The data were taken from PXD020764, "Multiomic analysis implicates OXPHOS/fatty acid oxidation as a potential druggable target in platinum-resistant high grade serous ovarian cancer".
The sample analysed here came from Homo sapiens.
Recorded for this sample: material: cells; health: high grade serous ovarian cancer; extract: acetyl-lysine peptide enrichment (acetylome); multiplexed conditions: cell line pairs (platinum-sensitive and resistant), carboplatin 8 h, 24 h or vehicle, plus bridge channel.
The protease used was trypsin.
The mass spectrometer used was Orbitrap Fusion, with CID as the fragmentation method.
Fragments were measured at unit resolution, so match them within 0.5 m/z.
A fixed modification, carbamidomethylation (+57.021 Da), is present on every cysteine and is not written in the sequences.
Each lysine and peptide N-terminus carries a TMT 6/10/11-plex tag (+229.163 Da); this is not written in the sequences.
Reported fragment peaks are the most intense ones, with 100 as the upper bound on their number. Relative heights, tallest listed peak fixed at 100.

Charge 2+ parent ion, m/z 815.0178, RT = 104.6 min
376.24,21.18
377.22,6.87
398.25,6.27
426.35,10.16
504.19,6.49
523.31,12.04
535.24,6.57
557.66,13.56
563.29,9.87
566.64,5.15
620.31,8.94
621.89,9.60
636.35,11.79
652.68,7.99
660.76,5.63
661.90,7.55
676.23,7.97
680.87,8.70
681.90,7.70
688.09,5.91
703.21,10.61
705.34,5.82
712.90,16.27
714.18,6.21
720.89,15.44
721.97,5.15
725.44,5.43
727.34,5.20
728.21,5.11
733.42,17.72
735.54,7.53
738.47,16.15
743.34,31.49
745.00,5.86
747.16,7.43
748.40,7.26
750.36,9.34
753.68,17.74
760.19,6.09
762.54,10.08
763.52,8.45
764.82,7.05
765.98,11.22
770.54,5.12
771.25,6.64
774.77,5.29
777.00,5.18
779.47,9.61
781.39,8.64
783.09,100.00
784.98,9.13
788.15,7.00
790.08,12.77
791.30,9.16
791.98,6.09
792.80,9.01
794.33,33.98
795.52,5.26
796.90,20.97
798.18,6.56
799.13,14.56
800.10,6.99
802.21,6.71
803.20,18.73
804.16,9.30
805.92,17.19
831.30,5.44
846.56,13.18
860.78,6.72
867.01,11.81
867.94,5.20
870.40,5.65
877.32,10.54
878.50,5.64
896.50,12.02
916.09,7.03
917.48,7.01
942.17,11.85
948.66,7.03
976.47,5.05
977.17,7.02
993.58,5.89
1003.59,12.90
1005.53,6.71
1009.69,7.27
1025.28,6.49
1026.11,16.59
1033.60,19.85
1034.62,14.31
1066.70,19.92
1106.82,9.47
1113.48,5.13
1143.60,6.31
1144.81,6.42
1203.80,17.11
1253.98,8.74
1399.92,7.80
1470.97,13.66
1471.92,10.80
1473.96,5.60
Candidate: PVHGLIFLFK (99%)
Calculated mass: 1628.0220 Da; Error: -0.6 ppm; Explained intensity: 19%; Cleavages seen: 8 of 9; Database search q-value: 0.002; Taxon: Homo sapiens; Precursor neutral mass: 1628.021 Da; Residues the ladder does not order: P1-V2
Peak identities: 376.24 y1 | 377.22 y1 M+1 | 398.25 a2 | 426.35 b2 | 523.31 y2 | 535.24 a3 | 563.29 b3 | 620.31 b4 | 636.35 y3 | 733.42 b5 | 805.92 precursor-H2O^2 | 846.56 b6 | 896.50 y5 | 993.58 b7 | 1009.69 y6 | 1066.70 y7 | 1203.80 y8